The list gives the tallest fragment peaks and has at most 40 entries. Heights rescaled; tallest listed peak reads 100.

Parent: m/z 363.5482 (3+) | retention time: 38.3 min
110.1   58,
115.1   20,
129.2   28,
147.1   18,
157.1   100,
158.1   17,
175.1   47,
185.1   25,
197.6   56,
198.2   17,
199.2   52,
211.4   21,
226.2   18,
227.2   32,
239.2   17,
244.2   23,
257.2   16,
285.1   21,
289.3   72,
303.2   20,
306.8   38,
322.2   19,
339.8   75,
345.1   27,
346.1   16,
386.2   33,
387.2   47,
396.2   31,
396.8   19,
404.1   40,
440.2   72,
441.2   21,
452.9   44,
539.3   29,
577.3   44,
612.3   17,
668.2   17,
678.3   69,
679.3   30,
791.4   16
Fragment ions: 175.1 = y(1) +R | 303.2 = y(2) +Q | 440.2 = y(3) +H | 577.3 = y(4) +H | 289.3 = y(4)²⁺ | 678.3 = y(5) +T | 339.8 = y(5)²⁺ | 791.4 = y(6) +L | 396.2 = y(6)²⁺ | 452.9 = y(7)²⁺ +L | 185.1 = b(2) +AL | 285.1 = y(2)-H2O | 157.1 = a(2) or y(1)-H2O | 110.1 = imm. H | 441.2 = y(3)+i | 679.3 = y(5)+i
Putative peptide: ALLLTHHQR
How sure: 99%
Modified residues: none | Mass error: -2.1 ppm | Bonds covered: 7 of 8 | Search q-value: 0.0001 | Protein's organism: Mus musculus | Precursor neutral mass: 1087.623 Da | Stretches of unproven order: A1-L2

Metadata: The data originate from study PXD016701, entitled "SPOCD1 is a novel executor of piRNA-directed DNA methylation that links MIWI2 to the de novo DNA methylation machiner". The material is from Mus musculus. Sample conditions: material: foetal testis; time: embryonic day 16.5; genotype: Spocd1 HA-tagged (Spocd1HA/+); treatment: benzonase; extract: anti-HA immunoprecipitation. Cleaved with trypsin. Spectra were acquired by HCD fragmentation; the instrument was Orbitrap Fusion Lumos. Low-resolution MS/MS; allow 0.5 m/z on fragment masses.